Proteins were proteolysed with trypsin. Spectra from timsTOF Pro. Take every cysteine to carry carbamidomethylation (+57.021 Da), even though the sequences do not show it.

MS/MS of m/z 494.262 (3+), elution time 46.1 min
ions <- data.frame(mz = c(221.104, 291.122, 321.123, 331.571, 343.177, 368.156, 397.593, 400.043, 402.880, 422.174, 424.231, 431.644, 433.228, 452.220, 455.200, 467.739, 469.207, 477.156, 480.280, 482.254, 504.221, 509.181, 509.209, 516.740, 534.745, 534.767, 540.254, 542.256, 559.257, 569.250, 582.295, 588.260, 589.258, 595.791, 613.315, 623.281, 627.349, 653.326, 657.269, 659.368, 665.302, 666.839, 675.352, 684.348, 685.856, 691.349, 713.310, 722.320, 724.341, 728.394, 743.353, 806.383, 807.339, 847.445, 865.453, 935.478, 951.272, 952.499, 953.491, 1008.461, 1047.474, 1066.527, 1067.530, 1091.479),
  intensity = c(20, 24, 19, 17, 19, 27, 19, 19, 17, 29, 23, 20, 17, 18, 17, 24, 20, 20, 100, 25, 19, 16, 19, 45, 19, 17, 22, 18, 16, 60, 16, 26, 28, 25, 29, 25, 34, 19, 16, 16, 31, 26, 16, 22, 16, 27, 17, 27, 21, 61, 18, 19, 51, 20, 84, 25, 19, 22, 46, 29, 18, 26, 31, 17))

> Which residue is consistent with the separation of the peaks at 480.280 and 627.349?
The interval measures 147.069 and matches phenylalanine (F), residue mass 147.068.

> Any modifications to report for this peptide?
Nope.

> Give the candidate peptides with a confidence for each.
LTSINSHTFYGLK (confidence 99%)

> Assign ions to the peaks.
480.280 -> y4, 865.453 -> y7, 728.394 -> y6, 627.349 -> y5, 1067.530 -> y9 iso1, 368.156 -> FYG internal, 1066.527 -> y9, 467.739 -> y8-H2O++, 684.348 -> y12++, 469.207 -> TFYG internal, 847.445 -> y7-H2O, 452.220 -> INSH internal, 433.228 -> y7++

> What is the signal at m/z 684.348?
The ion y12++ accounts for m/z 684.348: the last 12 residues (TSINSHTFYGLK), charge 2+.

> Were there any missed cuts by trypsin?
Missed cleavages: none.